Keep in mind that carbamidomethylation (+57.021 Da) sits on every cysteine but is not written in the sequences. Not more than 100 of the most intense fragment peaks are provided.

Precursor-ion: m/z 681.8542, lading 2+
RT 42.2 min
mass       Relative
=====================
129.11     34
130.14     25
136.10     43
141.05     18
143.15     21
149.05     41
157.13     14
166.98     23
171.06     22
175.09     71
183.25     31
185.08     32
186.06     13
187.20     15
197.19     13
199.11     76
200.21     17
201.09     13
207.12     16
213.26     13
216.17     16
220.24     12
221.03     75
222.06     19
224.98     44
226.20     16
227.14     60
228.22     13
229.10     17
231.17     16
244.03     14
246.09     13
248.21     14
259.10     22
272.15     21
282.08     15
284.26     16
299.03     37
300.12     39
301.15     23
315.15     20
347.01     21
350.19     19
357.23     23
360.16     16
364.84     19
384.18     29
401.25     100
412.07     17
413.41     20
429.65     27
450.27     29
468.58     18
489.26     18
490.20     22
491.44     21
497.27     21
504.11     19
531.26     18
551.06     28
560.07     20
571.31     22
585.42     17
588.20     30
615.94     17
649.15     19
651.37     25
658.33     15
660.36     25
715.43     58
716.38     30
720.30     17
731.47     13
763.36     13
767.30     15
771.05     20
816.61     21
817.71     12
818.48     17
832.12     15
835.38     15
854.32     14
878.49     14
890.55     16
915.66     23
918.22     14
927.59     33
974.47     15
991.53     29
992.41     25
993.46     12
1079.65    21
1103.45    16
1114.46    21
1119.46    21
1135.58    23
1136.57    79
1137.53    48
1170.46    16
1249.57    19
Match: ILGSNYGSAVPER
Assignment confidence: 99%
Modifications: none
Elemental formula: C59H95N17O20
Calculated mass: 1361.6939 Da
Precursor mass error: -0.1 ppm
Matched intensity: 30%
Source protein: Alcohol dehydrogenase (MSMEI_1106, I7G4V7)
Residues: 316-328
Neutral mass: 1361.694 Da
Assigned peaks: 136.10 is imm. Y, 157.13 is y1-H2O, 175.09 is y1, 199.11 is a2, 227.14 is b2, 284.26 is b3, 384.18 is y3-NH3, 401.25 is y3, 571.31 is y5, 658.33 is y6, 715.43 is y7, 716.38 is y7+i, 878.49 is y8, 974.47 is y9-H2O, 1079.65 is y10, 1136.57 is y11, 1137.53 is y11+i, 1249.57 is y12

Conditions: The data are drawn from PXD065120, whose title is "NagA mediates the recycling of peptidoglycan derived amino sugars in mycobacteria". The sample was obtained from Mycolicibacterium smegmatis. Conditions of this sample: material: whole cells; medium: Middlebrook 7H9; time: mid-exponential phase (OD600 0.8); genotype: nagA deletion mutant. Proteins were proteolysed with trypsin. Measured on Orbitrap Fusion. Fragment masses are of low resolution, good to about 0.5 m/z.